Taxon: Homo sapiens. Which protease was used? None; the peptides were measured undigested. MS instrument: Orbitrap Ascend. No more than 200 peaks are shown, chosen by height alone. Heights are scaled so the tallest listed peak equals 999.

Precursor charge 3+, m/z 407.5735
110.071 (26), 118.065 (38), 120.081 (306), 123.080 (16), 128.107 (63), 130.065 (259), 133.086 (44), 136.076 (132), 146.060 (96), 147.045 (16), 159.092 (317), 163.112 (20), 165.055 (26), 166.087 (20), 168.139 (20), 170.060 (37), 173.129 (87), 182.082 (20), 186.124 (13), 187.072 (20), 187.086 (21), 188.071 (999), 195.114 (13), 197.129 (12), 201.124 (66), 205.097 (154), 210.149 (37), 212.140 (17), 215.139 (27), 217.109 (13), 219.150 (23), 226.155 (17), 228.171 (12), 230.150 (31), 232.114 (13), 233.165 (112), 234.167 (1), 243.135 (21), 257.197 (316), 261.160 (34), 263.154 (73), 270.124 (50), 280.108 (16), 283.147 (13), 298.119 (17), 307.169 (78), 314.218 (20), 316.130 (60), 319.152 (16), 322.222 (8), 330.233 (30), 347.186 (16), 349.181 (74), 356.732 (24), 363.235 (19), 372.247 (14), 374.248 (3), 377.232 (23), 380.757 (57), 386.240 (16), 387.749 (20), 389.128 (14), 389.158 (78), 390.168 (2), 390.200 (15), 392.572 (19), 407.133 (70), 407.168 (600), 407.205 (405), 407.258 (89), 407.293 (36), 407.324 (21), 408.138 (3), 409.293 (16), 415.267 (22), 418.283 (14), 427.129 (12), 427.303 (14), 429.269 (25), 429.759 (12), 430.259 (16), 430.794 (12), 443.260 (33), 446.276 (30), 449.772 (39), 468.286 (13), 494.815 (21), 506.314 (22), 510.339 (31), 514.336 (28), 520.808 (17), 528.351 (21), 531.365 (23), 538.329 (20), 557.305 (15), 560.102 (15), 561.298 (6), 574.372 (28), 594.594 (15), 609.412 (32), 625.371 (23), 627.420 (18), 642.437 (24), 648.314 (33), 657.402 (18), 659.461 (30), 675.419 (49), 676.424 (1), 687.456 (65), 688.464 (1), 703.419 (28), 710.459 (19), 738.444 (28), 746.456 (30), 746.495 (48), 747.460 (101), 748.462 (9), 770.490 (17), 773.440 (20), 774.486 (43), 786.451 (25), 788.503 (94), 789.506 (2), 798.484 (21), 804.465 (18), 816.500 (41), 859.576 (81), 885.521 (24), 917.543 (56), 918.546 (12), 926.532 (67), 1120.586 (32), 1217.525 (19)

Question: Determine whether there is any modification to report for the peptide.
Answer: No, there is none to report.

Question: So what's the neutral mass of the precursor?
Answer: 1219.699 Da [(m/z − 1.00728) × 3].

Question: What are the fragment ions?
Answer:
ion	m/z
y1	205.097
b2	201.124
b4	386.240
b5	514.336
b6	627.420
b6²⁺	314.218
b7	774.486
b7²⁺	387.749
y1-H2O	187.086
y2-H2O	316.130
b6-H2O	609.412
a2	173.129
a7	746.495
int TKGK	415.267
int KGKI	427.303
int GKIF	446.276
F immonium	120.081
W immonium	159.092

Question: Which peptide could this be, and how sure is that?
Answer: VTKGKIFIEW
Conf.: secure

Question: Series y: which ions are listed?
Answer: y1.

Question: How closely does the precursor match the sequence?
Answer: theoretical_mz=407.5728; error=+1.8 ppm.

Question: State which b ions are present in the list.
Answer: b2, b4, b5, b6 and b7.